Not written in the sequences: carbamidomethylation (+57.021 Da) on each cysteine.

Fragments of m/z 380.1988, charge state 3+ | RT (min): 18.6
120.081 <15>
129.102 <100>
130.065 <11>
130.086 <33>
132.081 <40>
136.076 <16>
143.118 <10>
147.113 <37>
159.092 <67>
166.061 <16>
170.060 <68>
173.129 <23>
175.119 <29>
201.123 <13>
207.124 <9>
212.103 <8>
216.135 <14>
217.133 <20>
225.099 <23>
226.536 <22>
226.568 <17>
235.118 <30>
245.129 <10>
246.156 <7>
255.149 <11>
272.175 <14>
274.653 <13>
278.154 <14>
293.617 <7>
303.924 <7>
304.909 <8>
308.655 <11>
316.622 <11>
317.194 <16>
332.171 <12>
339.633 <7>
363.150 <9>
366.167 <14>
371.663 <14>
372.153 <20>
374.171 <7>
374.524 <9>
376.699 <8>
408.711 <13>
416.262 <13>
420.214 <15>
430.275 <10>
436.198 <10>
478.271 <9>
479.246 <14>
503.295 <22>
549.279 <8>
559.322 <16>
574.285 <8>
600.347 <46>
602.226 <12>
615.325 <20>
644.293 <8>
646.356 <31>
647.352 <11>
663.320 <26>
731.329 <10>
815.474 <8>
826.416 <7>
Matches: {"WISHHSLMK": "99%"}
Mods: none | Formula: C52H79N15O12S | Monoisotopic mass: 1137.5753 Da | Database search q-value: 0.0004 | Precursor neutral mass: 1137.575 Da | Residues the ladder does not order: W1-I2, S6-L7
Peaks accounted for:
120.081 <15> (n/a)
129.102 <100> (y1-H2O)
130.065 <11> (n/a)
130.086 <33> (y1-NH3)
132.081 <40> (n/a)
136.076 <16> (n/a)
143.118 <10> (n/a)
147.113 <37> (y1)
159.092 <67> (immonium W)
166.061 <16> (n/a)
170.060 <68> (n/a)
173.129 <23> (n/a)
175.119 <29> (n/a)
201.123 <13> (n/a)
207.124 <9> (n/a)
212.103 <8> (n/a)
216.135 <14> (n/a)
217.133 <20> (n/a)
225.099 <23> (n/a)
226.536 <22> (n/a)
226.568 <17> (n/a)
235.118 <30> (n/a)
245.129 <10> (n/a)
246.156 <7> (n/a)
255.149 <11> (n/a)
272.175 <14> (a2)
274.653 <13> (n/a)
278.154 <14> (y2)
293.617 <7> (n/a)
303.924 <7> (n/a)
304.909 <8> (n/a)
308.655 <11> (n/a)
316.622 <11> (n/a)
317.194 <16> (n/a)
332.171 <12> (n/a)
339.633 <7> (n/a)
363.150 <9> (n/a)
366.167 <14> (n/a)
371.663 <14> (n/a)
372.153 <20> (n/a)
374.171 <7> (n/a)
374.524 <9> (parent-NH3^3)
376.699 <8> (y6^2)
408.711 <13> (n/a)
416.262 <13> (n/a)
420.214 <15> (y7^2)
430.275 <10> (n/a)
436.198 <10> (n/a)
478.271 <9> (y4)
479.246 <14> (n/a)
503.295 <22> (n/a)
549.279 <8> (n/a)
559.322 <16> (n/a)
574.285 <8> (n/a)
600.347 <46> (n/a)
602.226 <12> (n/a)
615.325 <20> (y5)
644.293 <8> (n/a)
646.356 <31> (n/a)
647.352 <11> (n/a)
663.320 <26> (n/a)
731.329 <10> (n/a)
815.474 <8> (n/a)
826.416 <7> (n/a)

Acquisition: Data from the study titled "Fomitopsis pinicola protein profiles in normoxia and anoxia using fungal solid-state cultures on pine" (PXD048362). The sample comes from Fomitopsis pinicola. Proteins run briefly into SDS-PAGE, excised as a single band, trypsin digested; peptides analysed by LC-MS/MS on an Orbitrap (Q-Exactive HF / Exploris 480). Enzyme used for proteolysis: trypsin. Acquisition was done on Orbitrap Exploris 480.